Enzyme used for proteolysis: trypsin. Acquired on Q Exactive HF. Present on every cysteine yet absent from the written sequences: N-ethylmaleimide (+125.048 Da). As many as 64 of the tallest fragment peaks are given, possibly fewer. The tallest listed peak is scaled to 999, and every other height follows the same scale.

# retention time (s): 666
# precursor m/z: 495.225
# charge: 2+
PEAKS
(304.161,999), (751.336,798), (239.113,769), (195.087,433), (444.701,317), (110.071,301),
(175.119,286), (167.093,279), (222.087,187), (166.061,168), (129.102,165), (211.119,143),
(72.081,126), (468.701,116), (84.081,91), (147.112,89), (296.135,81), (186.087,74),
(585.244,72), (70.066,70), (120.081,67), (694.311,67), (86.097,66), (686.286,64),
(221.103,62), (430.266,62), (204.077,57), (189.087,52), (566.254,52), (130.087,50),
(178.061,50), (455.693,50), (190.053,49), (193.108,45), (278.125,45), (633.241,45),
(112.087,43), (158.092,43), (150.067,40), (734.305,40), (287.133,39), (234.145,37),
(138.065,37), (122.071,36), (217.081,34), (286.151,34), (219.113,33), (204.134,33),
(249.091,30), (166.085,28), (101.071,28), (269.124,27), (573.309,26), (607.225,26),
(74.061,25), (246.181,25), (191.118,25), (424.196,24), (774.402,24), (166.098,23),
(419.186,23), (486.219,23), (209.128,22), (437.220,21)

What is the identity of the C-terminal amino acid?
That is arginine (R).

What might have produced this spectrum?
THGQFDER (almost certain)

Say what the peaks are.
74.061 a(1)
101.071 imm Q
110.071 imm H
112.087 imm R-NH3
120.081 imm F
158.092 y(1)-NH3
167.093 internal HG-CO
175.119 y(1)
186.087 internal GQ
195.087 internal HG
211.119 a(2)
221.103 b(2)-H2O
239.113 b(2)
278.125 b(3)-H2O
286.151 y(2)-H2O
287.133 y(2)-NH3
296.135 b(3)
304.161 y(2)
419.186 y(3)
424.196 b(4)
444.701 y(7)²⁺
486.219 prec-H2O²⁺
566.254 y(4)
686.286 b(6)
694.311 y(5)
734.305 y(6)-NH3
751.336 y(6)

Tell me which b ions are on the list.
b2, b3, b4 and b6.

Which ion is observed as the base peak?
The signal at m/z 304.161 corresponds to y(2), namely the last 2 residues (ER), charge 1+.

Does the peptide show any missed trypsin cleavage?
Missed sites: 0.

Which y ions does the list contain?
y1, y2, y3, y4, y5, y6 and y7.